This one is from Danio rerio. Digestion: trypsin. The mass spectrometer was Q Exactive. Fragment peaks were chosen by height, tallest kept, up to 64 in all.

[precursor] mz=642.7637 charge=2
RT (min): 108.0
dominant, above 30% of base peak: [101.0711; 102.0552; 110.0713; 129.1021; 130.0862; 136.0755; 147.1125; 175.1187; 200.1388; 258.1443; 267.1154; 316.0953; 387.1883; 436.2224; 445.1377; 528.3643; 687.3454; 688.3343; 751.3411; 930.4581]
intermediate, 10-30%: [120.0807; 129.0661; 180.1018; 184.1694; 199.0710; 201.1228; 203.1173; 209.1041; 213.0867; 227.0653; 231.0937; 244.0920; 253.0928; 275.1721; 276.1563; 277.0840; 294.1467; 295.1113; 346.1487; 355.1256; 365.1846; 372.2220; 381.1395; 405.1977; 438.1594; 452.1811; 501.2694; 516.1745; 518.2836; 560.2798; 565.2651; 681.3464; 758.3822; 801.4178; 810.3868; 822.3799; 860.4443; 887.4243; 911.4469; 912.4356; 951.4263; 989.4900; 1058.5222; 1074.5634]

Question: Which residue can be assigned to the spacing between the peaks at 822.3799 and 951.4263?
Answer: The peaks are 129.0464 apart, matching glutamate (E) with residue mass 129.0426.

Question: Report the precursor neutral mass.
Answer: The calculation (m/z − 1.00728) × 2 returns 1283.513 Da.

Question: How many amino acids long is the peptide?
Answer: It has 11 residues.

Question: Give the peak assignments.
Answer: 147.1125 is y1 | 294.1467 is y2 | 365.1846 is y3 | 436.2224 is y4 | 565.2651 is y5 | 751.3411 is y6 | 822.3799 is y7 | 951.4263 is y8 | 129.1021 is y1-H2O | 130.0862 is y1-NH3 | 372.2220 is y4-CH4SO | 501.2694 is y5-CH4SO | 687.3454 is y6-CH4SO | 758.3822 is y7-CH4SO | 887.4243 is y8-CH4SO | 316.0953 is b3-H2O | 445.1377 is b4-H2O | 516.1745 is b5-H2O | 102.0552 is a1

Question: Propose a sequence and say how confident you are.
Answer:
1) EGM[Oxidation]EAWEAAM[Oxidation]K 0.99
Apparently also in the isolation window: EDQTEYIEEK/2 at m/z 642.28, with 276.1563 is y2 | 405.1977 is y3 | 518.2836 is y4 | 681.3464 is y5 | 810.3868 is y6